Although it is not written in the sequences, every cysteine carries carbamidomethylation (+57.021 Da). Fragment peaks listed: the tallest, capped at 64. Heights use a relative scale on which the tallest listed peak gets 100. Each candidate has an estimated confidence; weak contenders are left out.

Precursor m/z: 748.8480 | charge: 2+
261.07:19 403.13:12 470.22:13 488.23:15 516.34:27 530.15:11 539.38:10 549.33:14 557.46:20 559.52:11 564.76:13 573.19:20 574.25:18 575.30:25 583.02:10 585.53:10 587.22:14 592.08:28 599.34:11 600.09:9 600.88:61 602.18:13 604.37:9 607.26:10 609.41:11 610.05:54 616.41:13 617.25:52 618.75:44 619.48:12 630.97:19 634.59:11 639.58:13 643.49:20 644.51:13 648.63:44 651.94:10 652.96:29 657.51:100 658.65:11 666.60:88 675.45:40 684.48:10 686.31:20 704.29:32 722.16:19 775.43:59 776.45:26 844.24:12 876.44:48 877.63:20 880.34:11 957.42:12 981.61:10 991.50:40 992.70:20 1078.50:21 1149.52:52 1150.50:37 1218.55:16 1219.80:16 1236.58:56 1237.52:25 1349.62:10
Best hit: MRDLTSATDSASLE
How sure: confident, 99%
Mods: none | Chemical formula: C59H101N17O26S | Matched intensity: 47% | Cleavages seen: 11 of 13 | Protein match: Probable ubiquitin carboxyl-terminal hydrolase 3 (ubp3, O94269) | Location: 1-14 | Protein's organism: Schizosaccharomyces pombe | Observed mass: 1495.681 Da | Order not fixed by the main ion series: M1-D3
Annotated peaks:
775.43  b7
1236.58  b12
617.25  b5
1149.52  b11
876.44  b8
618.75  b12++
991.50  b9
675.45  b13++
1150.50  b11 isotope
704.29  b6
516.34  b4
776.45  b7 isotope
575.30  b11++
1237.52  b12 isotope
1078.50  b10
686.31  b6-H2O
877.63  b8 isotope
992.70  b9 isotope
261.07  y2
1218.55  b12-H2O
488.23  a4 or y5-H2O
403.13  b3
880.34  y9
599.34  b5-H2O
1349.62  b13

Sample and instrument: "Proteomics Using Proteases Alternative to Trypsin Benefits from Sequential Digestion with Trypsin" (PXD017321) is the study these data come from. Sample origin: Schizosaccharomyces pombe OY26. Recorded for this sample: strain: oy26; material: whole cell lysate; extract: in-gel digest with GluC. The proteins had been digested by Glu-C. Acquired on LTQ Orbitrap Elite with CID. Fragment masses are of low resolution, good to about 0.5 m/z.